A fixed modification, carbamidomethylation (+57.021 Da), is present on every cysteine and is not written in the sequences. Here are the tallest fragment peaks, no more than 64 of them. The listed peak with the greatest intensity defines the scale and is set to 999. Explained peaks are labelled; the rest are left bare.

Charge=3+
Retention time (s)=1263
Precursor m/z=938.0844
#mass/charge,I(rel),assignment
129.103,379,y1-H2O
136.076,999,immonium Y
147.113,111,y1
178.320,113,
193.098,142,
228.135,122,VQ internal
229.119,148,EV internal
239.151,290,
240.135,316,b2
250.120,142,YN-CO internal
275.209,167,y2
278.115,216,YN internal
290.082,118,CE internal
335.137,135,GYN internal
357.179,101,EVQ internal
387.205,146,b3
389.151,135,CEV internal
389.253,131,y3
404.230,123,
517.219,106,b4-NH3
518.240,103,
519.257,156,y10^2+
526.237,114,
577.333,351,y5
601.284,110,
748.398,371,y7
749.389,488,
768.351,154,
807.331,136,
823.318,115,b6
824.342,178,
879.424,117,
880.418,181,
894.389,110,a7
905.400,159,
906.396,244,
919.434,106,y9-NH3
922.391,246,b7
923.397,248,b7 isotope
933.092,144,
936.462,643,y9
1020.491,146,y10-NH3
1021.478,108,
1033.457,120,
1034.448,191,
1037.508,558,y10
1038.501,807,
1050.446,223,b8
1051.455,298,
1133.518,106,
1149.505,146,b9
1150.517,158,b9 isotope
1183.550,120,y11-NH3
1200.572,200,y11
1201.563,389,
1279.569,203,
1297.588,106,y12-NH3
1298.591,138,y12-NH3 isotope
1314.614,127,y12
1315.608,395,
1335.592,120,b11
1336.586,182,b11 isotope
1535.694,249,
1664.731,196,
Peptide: [Gln->pyro-Glu]-QKFM[Oxidation]CEVQVEGYNYTGMGNSTNKK (confidence 99%)
Modified residues: cyclisation to pyroglutamate on the N-terminus and oxidation on M4 | Formula: C119H182N32O41S3 | Matched intensity: 58% | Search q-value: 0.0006 | Organism: Homo sapiens | Precursor neutral mass: 2811.231 Da | Residues whose order the peaks leave open: Q1-K2, M4-E6, E10-G11, G16-M17, G18-N19, S20-T21

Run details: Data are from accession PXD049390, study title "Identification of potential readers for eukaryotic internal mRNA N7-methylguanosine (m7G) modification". The sample material stems from Homo sapiens. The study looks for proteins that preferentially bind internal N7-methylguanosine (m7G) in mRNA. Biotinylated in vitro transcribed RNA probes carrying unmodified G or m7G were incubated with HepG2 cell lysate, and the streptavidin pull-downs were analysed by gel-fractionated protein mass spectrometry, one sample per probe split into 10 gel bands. Experimental condition: strain: HepG2; material: cell lysate; extract: biotinylated RNA probe streptavidin pull-down; fraction: gel band 02. For digestion, trypsin was used. Run on Orbitrap Fusion Lumos.